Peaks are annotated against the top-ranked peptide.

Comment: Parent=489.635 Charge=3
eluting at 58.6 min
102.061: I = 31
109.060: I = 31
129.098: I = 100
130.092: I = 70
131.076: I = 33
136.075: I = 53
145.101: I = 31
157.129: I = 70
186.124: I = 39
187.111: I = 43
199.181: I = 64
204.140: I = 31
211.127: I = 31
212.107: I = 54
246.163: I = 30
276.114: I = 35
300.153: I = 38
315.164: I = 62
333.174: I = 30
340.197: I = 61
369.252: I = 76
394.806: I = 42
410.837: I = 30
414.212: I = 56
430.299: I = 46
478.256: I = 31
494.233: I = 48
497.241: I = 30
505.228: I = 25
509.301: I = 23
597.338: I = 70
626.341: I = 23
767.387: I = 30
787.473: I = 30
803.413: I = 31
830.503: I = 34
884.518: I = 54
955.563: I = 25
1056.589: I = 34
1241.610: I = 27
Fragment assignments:
430.299: y4
787.473: y7 +NKD
884.518: y8 +P
955.563: y9 +A
1056.589: y10 +T
Best hit: LAIITAPNKDGILK (fairly confident)
PTMs: none; Explained intensity: 11%; Protein: UTP--glucose-1-phosphate uridylyltransferase (Cgl0367, Q8NTE0); Position in protein: 61-74; Species: Corynebacterium glutamicum; Residues the ladder does not order: L1-I4, N8-D10, G11-K14

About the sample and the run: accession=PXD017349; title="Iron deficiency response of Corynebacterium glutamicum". Sample organism: Corynebacterium glutamicum ATCC 13032. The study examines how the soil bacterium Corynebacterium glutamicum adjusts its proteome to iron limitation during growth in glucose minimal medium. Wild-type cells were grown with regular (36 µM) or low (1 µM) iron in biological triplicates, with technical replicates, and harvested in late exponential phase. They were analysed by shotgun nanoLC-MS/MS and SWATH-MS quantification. Sample details: strain: ATCC 13032; genotype: wild type; material: cells; medium: glucose minimal medium; time: late exponential phase; treatment: regular iron; dose: 36 µM iron. Digestion of the proteins employed trypsin. Analysis was carried out on TripleTOF 6600.